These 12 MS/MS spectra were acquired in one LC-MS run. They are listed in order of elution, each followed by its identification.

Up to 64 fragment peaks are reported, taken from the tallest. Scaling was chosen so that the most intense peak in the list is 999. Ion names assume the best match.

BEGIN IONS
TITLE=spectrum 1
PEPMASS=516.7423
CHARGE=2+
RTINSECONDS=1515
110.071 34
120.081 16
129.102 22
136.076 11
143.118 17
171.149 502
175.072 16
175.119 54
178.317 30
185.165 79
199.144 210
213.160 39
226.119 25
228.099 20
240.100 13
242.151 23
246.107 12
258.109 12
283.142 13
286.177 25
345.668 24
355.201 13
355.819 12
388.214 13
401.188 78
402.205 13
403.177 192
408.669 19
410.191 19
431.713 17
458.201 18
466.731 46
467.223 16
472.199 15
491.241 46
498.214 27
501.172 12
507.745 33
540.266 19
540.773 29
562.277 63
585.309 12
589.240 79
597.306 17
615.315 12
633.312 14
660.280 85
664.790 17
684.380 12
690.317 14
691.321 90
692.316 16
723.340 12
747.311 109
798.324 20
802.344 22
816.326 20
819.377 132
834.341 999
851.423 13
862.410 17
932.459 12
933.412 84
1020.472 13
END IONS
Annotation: y1 (175.119), y2 (403.177), y4 (589.240), y5 (660.280), y6 (747.311), y7 (834.341), y8 (933.412), b2 (199.144), b3 (286.177), y3-NH3 (501.172), y7-H2O (816.326), y7-H2O^2+ (408.669), y8-H2O^2+ (458.201), b4-H2O (355.201), a2 (171.149), internal SS (175.072), internal SSA-H2O (228.099), internal SSA (246.107), internal AAD (258.109)
Interpretation: VVSSAADC[Nethylmaleimide]R (prob. 0.99)
Cleavages seen: 7 of 8

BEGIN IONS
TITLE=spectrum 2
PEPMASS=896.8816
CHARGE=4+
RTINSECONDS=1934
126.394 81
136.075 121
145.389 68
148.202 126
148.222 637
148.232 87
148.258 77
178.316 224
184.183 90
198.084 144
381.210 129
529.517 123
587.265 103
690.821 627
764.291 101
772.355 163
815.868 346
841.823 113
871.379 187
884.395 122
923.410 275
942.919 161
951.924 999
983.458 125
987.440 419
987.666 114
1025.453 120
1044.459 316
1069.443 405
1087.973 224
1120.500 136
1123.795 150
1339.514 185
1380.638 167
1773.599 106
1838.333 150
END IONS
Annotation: y8 (884.395), y9 (983.458), y10 (1120.500), y12 (1380.638), y12^2+ (690.821), y13^2+ (772.355), y14^2+ (815.868), y16^2+ (923.410), y17^2+ (951.924), y18^2+ (987.440), y19^2+ (1044.459), y20^2+ (1087.973), y31^3+ (1069.443), y32^3+ (1123.795), b14 (1339.514), b18^2+ (841.823), y15-NH3^2+ (871.379), y17-H2O^2+ (942.919), b3-H2O (198.084), Y immonium (136.075)
Interpretation: GSAYDSAYHSGDGAASNAGSQSYPYHVQGHGNESR (prob. 0.90)
Cleavages seen: 14 of 34

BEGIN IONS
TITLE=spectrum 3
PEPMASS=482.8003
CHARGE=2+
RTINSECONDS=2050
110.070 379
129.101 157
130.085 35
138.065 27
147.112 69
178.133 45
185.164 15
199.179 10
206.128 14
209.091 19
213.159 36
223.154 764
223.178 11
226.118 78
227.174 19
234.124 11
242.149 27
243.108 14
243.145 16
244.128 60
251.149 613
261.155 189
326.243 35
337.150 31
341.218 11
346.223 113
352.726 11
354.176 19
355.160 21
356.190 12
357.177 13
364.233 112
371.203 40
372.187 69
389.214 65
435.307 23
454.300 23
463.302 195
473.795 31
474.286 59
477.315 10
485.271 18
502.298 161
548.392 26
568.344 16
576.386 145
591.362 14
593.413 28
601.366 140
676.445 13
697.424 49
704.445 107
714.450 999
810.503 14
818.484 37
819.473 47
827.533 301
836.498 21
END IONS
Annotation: y1 (147.112), y2 (261.155), y3 (389.214), y4 (502.298), y5 (601.366), y6 (714.450), y7 (827.533), b2 (251.149), b3 (364.233), b4 (463.302), b5 (576.386), b6 (704.445), b6^2+ (352.726), b7 (818.484), y1-H2O (129.101), y1-NH3 (130.085), y2-H2O (243.145), y2-NH3 (244.128), y3-H2O (371.203), y3-NH3 (372.187), y4-NH3 (485.271), y6-NH3 (697.424), y7-NH3 (810.503), b3-H2O (346.223), a2 (223.154), a4 (435.307), a5 (548.392), a6 (676.445), parent-H2O^2+ (473.795), parent-NH3^2+ (474.286), internal LV-CO (185.164), internal IL-CO (199.179), internal LV (213.159), internal IL (227.174), internal LQ (242.149), internal QN (243.108), internal ILV (326.243), internal VLQ (341.218), internal LQN (356.190), internal LVLQ (454.300), H immonium (110.070)
Interpretation: HILVLQNK (prob. 0.99)
Cleavages seen: 7 of 7

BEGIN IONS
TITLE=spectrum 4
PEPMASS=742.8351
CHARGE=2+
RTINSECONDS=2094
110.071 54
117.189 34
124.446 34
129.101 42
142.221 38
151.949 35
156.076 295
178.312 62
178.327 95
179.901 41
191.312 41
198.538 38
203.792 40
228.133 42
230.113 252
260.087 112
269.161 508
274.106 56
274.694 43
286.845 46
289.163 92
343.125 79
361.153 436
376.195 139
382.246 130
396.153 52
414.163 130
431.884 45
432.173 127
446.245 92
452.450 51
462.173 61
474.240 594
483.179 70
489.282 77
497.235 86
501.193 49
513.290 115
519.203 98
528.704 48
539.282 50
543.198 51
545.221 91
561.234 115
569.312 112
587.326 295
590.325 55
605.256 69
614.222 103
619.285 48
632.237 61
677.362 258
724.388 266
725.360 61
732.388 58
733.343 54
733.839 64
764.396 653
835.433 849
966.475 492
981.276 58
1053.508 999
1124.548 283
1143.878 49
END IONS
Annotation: y3 (289.163), y4 (376.195), y5 (489.282), y6 (590.325), y7 (677.362), y8 (764.396), y9 (835.433), y10 (966.475), y11 (1053.508), y12 (1124.548), b3 (260.087), b5 (432.173), b6 (519.203), b4-H2O (343.125), b5-H2O (414.163), b6-H2O (501.193), b7-H2O (632.237), parent-H2O^2+ (733.839), internal GDT (274.106)
Interpretation: SGDTASMASSTLSGGR (prob. 0.99)
Cleavages seen: 11 of 15

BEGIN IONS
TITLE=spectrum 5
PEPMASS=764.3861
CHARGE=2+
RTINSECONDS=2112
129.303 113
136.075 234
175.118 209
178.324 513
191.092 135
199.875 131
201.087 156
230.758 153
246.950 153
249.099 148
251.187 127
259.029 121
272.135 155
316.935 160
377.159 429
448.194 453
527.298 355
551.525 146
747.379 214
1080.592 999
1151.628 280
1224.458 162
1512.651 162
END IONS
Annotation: y1 (175.118), y5 (527.298), y11 (1080.592), y12 (1151.628), b2 (249.099), b3 (377.159), b4 (448.194)
Interpretation: [Gln->pyro-Glu]-QHQAPNGATLPASPR (prob. 0.90)
Cleavages seen: 5 of 14

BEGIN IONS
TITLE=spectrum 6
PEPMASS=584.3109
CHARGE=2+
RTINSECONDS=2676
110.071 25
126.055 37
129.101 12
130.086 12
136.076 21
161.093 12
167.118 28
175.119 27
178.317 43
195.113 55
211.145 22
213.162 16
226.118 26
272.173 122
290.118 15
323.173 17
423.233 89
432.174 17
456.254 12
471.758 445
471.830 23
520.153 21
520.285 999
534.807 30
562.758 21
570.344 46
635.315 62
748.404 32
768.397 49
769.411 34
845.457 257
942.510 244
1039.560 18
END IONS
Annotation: y1 (175.119), y2 (272.173), y5 (635.315), y6 (748.404), y7 (845.457), y7^2+ (423.233), y8 (942.510), y8^2+ (471.758), y9 (1039.560), y9^2+ (520.285), b3 (226.118), b4 (323.173), internal PP-CO (167.118), internal PP (195.113), internal PL (211.145), Y immonium (136.076)
Interpretation: GAPPPLAYEPR (prob. 0.99)
Cleavages seen: 7 of 10

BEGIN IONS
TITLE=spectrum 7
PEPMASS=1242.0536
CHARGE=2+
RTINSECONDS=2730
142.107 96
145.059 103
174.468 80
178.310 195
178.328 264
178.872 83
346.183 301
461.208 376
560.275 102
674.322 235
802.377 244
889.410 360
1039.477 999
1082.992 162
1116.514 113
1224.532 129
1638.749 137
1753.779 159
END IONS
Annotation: y4 (346.183), y5 (461.208), y6 (560.275), y7 (674.322), y9 (802.377), y10 (889.410), y17 (1638.749), y18 (1753.779), y22^2+ (1039.477), y23^2+ (1082.992), b2 (145.059)
Interpretation: SGSSSPGGLDSGYNTNLSGANVDGGGR (prob. 0.90)
Cleavages seen: 11 of 26

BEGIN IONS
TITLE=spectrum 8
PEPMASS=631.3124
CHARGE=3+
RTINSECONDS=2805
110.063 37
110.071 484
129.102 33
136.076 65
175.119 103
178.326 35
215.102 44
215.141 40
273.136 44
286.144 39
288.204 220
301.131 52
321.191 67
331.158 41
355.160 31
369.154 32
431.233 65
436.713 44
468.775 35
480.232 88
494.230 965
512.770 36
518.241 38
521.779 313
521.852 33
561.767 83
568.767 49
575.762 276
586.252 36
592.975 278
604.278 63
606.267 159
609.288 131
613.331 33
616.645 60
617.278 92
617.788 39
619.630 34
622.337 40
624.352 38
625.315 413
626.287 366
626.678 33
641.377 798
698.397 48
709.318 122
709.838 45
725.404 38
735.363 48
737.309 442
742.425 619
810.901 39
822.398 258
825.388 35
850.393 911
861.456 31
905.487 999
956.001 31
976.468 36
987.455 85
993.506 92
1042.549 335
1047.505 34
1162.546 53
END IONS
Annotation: y1 (175.119), y5 (641.377), y5^2+ (321.191), y6 (742.425), y7 (905.487), y8 (1042.549), y8^2+ (521.779), y13^2+ (810.901), y14^3+ (592.975), b5 (606.267), b6 (737.309), b6^2+ (369.154), b7 (850.393), b8 (987.455), b8^2+ (494.230), b9^2+ (575.762), b10^2+ (626.287), y5-NH3 (624.352), y6-NH3 (725.404), y8-H2O^2+ (512.770), b10-H2O^2+ (617.278), a7 (822.398), parent-H2O^3+ (625.315), internal HY-CO (273.136), internal HY (301.131), H immonium (110.071), Y immonium (136.076)
Interpretation: DRGYNMIHYTPLQQR (prob. 0.99)
Cleavages seen: 9 of 14

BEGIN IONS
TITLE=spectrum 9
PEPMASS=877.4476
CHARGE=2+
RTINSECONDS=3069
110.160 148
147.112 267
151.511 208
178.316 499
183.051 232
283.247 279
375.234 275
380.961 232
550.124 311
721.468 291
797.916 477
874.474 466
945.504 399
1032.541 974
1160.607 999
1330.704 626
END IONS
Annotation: y3 (375.234), y9 (874.474), y10 (945.504), y11 (1032.541), y12 (1160.607), y14 (1330.704)
Interpretation: YLM[Oxidation]GLQSASNAGAVVTR (prob. 0.90)
Cleavages seen: 6 of 16

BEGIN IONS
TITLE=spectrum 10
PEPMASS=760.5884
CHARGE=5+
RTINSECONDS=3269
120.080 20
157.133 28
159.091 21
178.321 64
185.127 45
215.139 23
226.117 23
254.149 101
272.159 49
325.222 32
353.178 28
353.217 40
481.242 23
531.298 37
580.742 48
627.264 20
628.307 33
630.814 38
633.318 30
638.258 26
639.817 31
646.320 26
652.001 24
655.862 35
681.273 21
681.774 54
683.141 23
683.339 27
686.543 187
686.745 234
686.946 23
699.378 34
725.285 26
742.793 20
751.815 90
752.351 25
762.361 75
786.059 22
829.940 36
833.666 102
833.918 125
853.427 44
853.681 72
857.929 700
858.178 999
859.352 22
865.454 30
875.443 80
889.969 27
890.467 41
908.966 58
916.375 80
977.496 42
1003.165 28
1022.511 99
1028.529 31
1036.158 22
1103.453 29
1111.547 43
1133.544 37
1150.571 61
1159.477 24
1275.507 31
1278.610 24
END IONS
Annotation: y13^2+ (655.862), y14^2+ (699.378), y16^2+ (829.940), y17^2+ (865.454), y18^2+ (908.966), y19^2+ (977.496), y19^3+ (652.001), y23^3+ (786.059), y29^3+ (1003.165), b2 (185.127), b3 (272.159), b3-H2O (254.149), b4-H2O (353.217), a2 (157.133), F immonium (120.080)
Interpretation: LASVPPQVSDQALHEATTHSANFSASTSTPARPVPAR (prob. 0.90)
Cleavages seen: 10 of 36

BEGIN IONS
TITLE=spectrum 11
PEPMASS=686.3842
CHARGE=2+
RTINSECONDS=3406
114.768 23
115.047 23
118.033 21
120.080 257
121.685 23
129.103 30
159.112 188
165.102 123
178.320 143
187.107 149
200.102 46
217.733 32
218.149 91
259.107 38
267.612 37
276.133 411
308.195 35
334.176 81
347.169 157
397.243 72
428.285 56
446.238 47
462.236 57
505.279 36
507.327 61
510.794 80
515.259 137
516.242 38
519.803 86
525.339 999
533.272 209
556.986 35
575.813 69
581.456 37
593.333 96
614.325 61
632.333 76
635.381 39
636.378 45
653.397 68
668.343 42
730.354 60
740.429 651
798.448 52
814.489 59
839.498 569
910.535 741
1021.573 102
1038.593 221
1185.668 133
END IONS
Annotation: y2 (218.149), y4 (428.285), y5 (525.339), y6 (653.397), y7 (740.429), y8 (839.498), y9 (910.535), y10 (1038.593), y10^2+ (519.803), y11 (1185.668), y11^2+ (593.333), b2 (187.107), b3 (334.176), b4 (462.236), b5 (533.272), b6 (632.333), y1-H2O (129.103), y6-NH3 (636.378), y10-NH3 (1021.573), y10-H2O^2+ (510.794), b5-H2O (515.259), b5-NH3 (516.242), b6-H2O (614.325), a2 (159.112), a5 (505.279), internal QA (200.102), internal FQ (276.133), internal PPI (308.195), internal FQA (347.169), internal VFQA (446.238), F immonium (120.080)
Interpretation: SVFQAVSQPPIAK (prob. 0.99)
Cleavages seen: 9 of 12

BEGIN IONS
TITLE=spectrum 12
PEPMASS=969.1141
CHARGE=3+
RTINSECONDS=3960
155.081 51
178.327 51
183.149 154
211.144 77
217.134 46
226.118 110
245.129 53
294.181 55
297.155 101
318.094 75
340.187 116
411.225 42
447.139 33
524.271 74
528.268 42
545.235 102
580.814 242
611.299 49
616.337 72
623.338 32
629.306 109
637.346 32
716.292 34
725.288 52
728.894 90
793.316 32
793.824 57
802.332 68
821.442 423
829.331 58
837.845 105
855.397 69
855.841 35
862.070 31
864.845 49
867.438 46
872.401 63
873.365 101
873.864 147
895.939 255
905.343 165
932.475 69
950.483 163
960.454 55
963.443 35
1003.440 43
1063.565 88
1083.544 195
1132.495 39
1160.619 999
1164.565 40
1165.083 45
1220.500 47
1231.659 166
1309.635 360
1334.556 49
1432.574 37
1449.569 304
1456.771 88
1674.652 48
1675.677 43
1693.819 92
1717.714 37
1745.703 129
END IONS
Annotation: y2 (294.181), y4 (524.271), y5 (623.338), y7 (821.442), y7^2+ (411.225), y8 (950.483), y9 (1063.565), y10 (1160.619), y10^2+ (580.814), y11 (1231.659), y11^2+ (616.337), y14 (1456.771), y14^2+ (728.894), b3 (318.094), b4 (447.139), b8 (905.343), b11 (1220.500), b12 (1334.556), b13 (1449.569), b13^2+ (725.288), b15^2+ (802.332), b16^2+ (837.845), b17 (1745.703), b17^2+ (873.365), y8-H2O (932.475), b13-H2O^2+ (716.292), b15-H2O^2+ (793.316), b16-NH3^2+ (829.331), b17-NH3^2+ (864.845), parent-NH3^3+ (963.443), internal PG (155.081), internal PI-CO (183.149), internal PI (211.144), internal PGA (226.118), internal PGAA (297.155), internal PIE (340.187), internal PTVTE (528.268), internal PFAND (545.235), b15-H2O^2+ iso1 (793.824), b17^2+ iso1 (873.864)
Interpretation: SDDEMNGRPFANDPGAAPIEPTVTEFK (prob. 0.99)
Cleavages seen: 15 of 26
Probably mixed in: FPPWTPEPPSTPEATQR [z=2] - b2 (245.129), b5 (629.306), y10 (1083.544), y12 (1309.635), y15 (1693.819)

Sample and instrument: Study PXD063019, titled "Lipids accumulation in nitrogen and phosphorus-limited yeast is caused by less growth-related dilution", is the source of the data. The study's record names Yarrowia lipolytica and Rhodotorula toruloides. Proteins were digested with trypsin. Which fragmentation method? HCD.